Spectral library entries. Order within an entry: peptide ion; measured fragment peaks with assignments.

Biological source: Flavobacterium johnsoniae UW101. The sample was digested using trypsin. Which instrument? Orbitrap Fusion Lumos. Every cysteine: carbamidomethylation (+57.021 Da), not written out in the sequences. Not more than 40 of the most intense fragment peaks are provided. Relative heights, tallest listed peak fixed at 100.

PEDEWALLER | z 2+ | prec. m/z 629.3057
158.0914 3 y1-NH3
159.0908 8 immonium W
175.1180 34 y1
199.1068 62 a2
227.0653 3 internal-ED-H2O
227.1016 34 b2
243.1329 4 internal-LE
245.0758 6 internal-ED
258.1225 5 internal-WA
269.1232 4
270.1435 4
287.1339 6 y2-NH3
304.1604 8 y2
342.1281 42 b3
369.1543 3 internal-EWA-H2O
371.2061 4 internal-WAL
374.1173 3 internal-EDE
387.1647 3 internal-EWA
400.2173 7 y3-NH3
417.2438 16 y3
425.1649 3
431.1542 6 internal-DEW
443.1754 9 a4
471.1701 19 b4
502.1908 10 internal-DEWA
513.3010 4 y4-NH3
530.3274 24 y4
601.3638 55 y5
615.2744 4
631.2328 4
656.3441 3
728.2849 5 b6
770.4160 3 y6-NH3
787.4418 66 y6
898.4730 10 y7-H2O
916.4832 45 y7
1014.4894 3 y8-NH3
1031.5096 100 y8
1142.5409 14 y9-H2O
1160.5508 66 y9
How sure: confident

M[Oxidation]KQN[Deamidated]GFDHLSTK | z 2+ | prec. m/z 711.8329
129.1012 100 y1-H2O
130.0853 31 y1-NH3
141.1012 19
147.1118 59 y1
172.1067 18
184.1070 21
212.1382 52 b2-CH4SO
248.1595 18 y2
260.1962 14
275.1225 14
276.1362 52 b2
322.1871 12
335.1905 37 y3
340.1953 16 b3-CH4SO
404.1937 21 b3
407.2627 18
556.7489 13
572.7524 17
573.2491 35
585.3318 30 y5
636.7935 13
679.8312 21 precursor-CH4SO++
683.2418 16
702.3403 18
702.8419 31
703.3343 13
762.0852 16
838.3364 21 b7
904.4515 36 y8
929.9851 13
995.2944 14
997.4258 12
998.4152 31
1002.4430 25 y9-NH3
1015.4368 57
1019.4688 53 y9
1129.5154 13 y10-H2O
1130.5099 56 y10-NH3
1147.5233 19 y10
1162.4989 16
How sure: confident